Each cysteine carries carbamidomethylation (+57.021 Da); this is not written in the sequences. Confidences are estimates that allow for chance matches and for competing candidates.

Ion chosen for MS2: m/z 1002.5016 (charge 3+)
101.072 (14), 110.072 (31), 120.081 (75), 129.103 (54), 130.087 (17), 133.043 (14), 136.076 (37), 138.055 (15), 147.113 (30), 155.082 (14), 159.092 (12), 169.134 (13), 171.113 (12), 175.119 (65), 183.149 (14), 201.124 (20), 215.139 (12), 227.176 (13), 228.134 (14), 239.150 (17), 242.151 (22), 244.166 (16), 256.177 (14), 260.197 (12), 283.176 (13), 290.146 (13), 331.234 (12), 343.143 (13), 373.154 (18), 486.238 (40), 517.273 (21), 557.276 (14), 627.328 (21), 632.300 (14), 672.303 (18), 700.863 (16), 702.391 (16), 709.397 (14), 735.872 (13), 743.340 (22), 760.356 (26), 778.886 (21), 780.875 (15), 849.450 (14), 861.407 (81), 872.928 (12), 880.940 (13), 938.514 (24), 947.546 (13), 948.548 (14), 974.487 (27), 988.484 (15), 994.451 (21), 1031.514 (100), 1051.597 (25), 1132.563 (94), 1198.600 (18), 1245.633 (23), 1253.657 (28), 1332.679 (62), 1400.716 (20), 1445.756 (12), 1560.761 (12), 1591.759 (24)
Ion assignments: Q immonium (101.072), F immonium (120.081), C(cam) immonium (133.043), int. GI (171.113), y1 (175.119), int. LS (201.124), int. LT (215.139), int. IN (228.134), b2-NH3 (239.150), int. QL (242.151), b2 (256.177), y2 (290.146), y4 (517.273), b11++ (627.328), y5 (632.300), b12++ (700.863), b6 (709.397), y6-NH3 (743.340), y6 (760.356), b13++ (780.875), y7 (861.407), b15++ (880.940), b8 (938.514), y8 (974.487), y9 (1031.514), b9 (1051.597), y10 (1132.563), y11 (1245.633), b11 (1253.657), y12 (1332.679), b12 (1400.716), y13 (1445.756), b13 (1560.761)
Candidate: VRPEINTQLSDFCISLTGITQDQVDR - 99%
Elemental formula: C127H209N37O45S | Calculated monoisotopic mass: 3004.4924 Da | From protein: 3'-5' exoribonuclease 1 (ERI1, Q8IV48) | Residues: 174-199 | Protein's organism: Homo sapiens | Order not shown by the fragments: V1-R2, P3-N6, T7-Q8, S10-D11, Q23-V24

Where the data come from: Taxon: Homo sapiens. Sample conditions: material: bladder tissue; method: LC-MS/MS, Q Exactive HF. Frag. method: HCD.